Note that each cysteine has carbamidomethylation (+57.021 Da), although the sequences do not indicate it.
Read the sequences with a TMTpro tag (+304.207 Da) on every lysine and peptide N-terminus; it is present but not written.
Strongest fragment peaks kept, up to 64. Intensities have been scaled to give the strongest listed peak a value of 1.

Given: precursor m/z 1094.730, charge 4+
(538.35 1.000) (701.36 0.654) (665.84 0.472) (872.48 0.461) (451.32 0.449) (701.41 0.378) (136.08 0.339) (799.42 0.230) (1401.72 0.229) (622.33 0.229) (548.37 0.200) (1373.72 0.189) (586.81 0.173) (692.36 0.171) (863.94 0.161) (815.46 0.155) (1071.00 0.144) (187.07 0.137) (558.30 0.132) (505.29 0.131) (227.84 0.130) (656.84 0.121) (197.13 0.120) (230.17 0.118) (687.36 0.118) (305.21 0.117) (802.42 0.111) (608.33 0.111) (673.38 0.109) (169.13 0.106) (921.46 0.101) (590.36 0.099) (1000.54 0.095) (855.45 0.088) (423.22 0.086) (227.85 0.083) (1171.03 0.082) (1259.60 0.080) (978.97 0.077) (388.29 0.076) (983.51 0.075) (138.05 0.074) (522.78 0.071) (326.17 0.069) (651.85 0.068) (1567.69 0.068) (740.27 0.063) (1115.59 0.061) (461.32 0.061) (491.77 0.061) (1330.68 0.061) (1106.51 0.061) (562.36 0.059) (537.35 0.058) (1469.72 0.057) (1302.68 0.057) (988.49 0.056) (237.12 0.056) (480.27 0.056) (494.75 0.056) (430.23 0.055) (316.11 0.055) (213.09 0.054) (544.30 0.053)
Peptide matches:
- REPGGWGAGASAPVEDDS(ph)DAETYGEENDEQGNYSK [0.98]
PTMs: phosphorylation on S18
Molecular formula: C168[13C]14H270N45[15N]4O74P
Calculated mass: 4374.8959 Da
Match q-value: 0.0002
Organism: Homo sapiens
Measured neutral mass: 4374.891 Da
Annotated peaks: 451.32 = y1 +K, 538.35 = y2 +S, 701.41 = y3 +Y, 815.46 = y4 +N, 872.48 = y5 +G, 1000.54 = y6 +Q, 461.32 = b1 +R, 590.36 = b2 +E, 522.78 = b7^2, 1115.59 = b8 +A, 558.30 = b8^2, 586.81 = b9^2 +G, 622.33 = b10^2 +A, 1330.68 = b11 +S, 665.84 = b11^2, 1401.72 = b12 +A, 701.36 = b12^2, 799.42 = b14^2 +PV, 863.94 = b15^2 +E, 921.46 = b16^2 +D, 978.97 = b17^2 +D, 855.45 = y5-NH3, 983.51 = y6-NH3, 491.77 = y6-H2O^2, 656.84 = b11-H2O^2, 692.36 = b12-H2O^2, 1071.00 = b19-H3PO4^2, 1106.51 = b20-H3PO4^2, 1171.03 = b21-H3PO4^2, 562.36 = a2, 1302.68 = a11, 1373.72 = a12, 169.13 = int(PV-CO), 187.07 = int(DA), 197.13 = int(PV), 316.11 = int(DAE), 326.17 = int(PVE), 136.08 = Y immonium, 305.21 = tag ion

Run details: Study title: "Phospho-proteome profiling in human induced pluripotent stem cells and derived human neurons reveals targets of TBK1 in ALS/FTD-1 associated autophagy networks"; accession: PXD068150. The material is from Homo sapiens. Experimental condition: method: TMTpro 18-plex, Orbitrap HCD MS2. Cleavage enzyme: trypsin. Precursors were fragmented using HCD.